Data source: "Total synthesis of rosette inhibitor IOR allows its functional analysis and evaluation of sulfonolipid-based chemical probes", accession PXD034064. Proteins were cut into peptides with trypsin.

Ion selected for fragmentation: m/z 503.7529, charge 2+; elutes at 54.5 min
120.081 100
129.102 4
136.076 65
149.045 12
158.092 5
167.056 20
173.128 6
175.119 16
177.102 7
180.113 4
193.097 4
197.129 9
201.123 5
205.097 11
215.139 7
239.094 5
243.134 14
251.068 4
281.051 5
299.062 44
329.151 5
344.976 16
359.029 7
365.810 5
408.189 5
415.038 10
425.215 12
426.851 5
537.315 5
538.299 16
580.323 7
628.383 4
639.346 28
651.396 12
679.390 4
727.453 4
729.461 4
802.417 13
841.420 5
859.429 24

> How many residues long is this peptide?
8 residues long.

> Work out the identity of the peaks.
175.119: y1
425.215: y3
538.299: y4
639.346: y5
802.417: y6
859.429: y7
205.097: b2
158.092: y1-17
408.189: y3-17
841.420: y7-18
177.102: a2
173.128: internal LS-28
197.129: internal TL-18
201.123: internal LS
215.139: internal TL
120.081: Imm-F
136.076: Imm-Y

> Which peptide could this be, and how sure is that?
#1 FGYTLSYR - very strong, 99%

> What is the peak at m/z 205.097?
You are looking at b2 at m/z 205.097, which corresponds to the first 2 residues (FG), charge 1+.

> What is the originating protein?
Myosin (PTSG_03041, F2U432, Salpingoeca rosetta), residues 826 to 833.